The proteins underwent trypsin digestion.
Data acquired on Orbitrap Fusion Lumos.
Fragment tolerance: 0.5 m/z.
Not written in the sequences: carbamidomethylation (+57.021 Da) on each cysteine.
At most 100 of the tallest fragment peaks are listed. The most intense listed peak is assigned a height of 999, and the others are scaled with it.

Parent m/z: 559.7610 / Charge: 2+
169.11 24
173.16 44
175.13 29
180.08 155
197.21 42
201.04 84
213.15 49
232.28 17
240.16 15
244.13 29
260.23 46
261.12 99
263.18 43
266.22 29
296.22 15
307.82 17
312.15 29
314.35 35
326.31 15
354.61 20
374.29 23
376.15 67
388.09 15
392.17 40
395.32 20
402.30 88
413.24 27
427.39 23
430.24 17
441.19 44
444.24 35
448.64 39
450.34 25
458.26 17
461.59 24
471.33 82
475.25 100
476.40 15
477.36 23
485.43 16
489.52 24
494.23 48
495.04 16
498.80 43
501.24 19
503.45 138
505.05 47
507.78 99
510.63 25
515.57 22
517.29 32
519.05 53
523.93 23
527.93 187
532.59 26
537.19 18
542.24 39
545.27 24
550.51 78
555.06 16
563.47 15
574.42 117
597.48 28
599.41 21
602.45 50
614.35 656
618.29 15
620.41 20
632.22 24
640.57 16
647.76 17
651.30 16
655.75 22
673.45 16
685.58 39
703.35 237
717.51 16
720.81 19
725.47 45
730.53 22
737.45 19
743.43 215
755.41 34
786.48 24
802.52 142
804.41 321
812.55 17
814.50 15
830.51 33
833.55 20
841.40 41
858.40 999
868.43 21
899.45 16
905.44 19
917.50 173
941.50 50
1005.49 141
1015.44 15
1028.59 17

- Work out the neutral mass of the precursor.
  1117.507 Da, the result of (m/z minus 1.00728) times 2.

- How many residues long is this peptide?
  It has 9 residues.

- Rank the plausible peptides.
  1. LM[+15.9949]DEPDNIR 0.99

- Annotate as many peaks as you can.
  175.13 = y(1), 261.12 = b(2), 376.15 = b(3), 402.30 = y(3), 503.45 = y(8)(2+), 517.29 = y(4), 614.35 = y(5), 725.47 = y(6)-H2O, 743.43 = y(6), 841.40 = y(7)-NH3, 858.40 = y(7), 1005.49 = y(8)

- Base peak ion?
  The peak at m/z 858.40 is the ion y(7), which here means the last 7 residues (DEPDNIR), charge 1+.

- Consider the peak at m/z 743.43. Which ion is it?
  m/z 743.43 is y(6): the last 6 residues (EPDNIR), charge 1+.

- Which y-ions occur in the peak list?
  y1, y3, y4, y5, y6, y7 and y8.

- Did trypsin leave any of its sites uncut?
  Missed sites: 0.